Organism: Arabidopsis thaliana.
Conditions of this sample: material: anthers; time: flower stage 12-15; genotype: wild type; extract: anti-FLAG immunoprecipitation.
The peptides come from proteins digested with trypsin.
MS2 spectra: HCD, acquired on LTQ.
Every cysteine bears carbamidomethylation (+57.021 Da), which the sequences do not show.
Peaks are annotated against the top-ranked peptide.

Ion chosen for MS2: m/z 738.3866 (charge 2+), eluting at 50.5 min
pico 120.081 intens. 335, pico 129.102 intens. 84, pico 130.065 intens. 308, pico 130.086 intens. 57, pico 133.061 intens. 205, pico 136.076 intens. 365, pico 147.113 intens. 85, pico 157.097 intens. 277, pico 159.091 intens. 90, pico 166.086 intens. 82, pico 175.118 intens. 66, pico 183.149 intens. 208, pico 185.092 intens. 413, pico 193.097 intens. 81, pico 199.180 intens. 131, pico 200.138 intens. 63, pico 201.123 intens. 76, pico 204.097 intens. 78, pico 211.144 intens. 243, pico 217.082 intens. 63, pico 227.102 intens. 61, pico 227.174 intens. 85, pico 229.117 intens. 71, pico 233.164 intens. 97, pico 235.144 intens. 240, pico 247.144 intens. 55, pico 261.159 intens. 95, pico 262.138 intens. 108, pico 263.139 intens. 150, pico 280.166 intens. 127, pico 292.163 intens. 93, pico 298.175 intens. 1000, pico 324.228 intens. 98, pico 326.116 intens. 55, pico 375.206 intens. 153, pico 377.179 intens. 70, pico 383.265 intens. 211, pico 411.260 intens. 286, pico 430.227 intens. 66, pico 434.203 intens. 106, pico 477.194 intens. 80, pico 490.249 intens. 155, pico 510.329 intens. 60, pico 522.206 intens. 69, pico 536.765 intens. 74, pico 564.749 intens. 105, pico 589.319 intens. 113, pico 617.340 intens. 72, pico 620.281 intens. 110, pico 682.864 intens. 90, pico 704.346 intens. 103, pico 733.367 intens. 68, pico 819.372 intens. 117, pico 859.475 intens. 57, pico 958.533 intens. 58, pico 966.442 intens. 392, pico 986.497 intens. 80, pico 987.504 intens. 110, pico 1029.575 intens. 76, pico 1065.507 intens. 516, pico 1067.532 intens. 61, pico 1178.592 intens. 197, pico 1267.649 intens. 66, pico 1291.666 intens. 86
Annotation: [(147.11, "y1 +K"), (262.14, "y2 +D"), (490.25, "y4 +DL"), (589.32, "y5 +V"), (704.35, "y6 +D"), (819.37, "y7 +D"), (966.44, "y8 +F"), (1065.51, "y9 +V"), (1178.59, "y10 +I"), (1291.67, "y11 +L"), (185.09, "b2 +SP"), (298.18, "b3 +L"), (411.26, "b4 +I"), (510.33, "b5 +V"), (129.10, "y1-H2O"), (130.09, "y1-NH3"), (280.17, "b3-H2O"), (157.10, "a2"), (383.27, "a4"), (183.15, "int(PL-CO)"), (199.18, "int(LI-CO)"), (201.12, "int(DL-CO)"), (211.14, "int(PL)"), (227.17, "int(LI)"), (229.12, "int(DL)"), (247.14, "int(VF)"), (324.23, "int(PLI)"), (477.19, "int(VFDD)"), (120.08, "imm F")]
Proposed sequence: SPLIVFDDVDLDK
Estimated probability: 70%
Other possibilities: SPIIVFDDVDIDK [30%]
The I/L forms fit the peaks equally well.
Precursor neutral mass: 1474.759 Da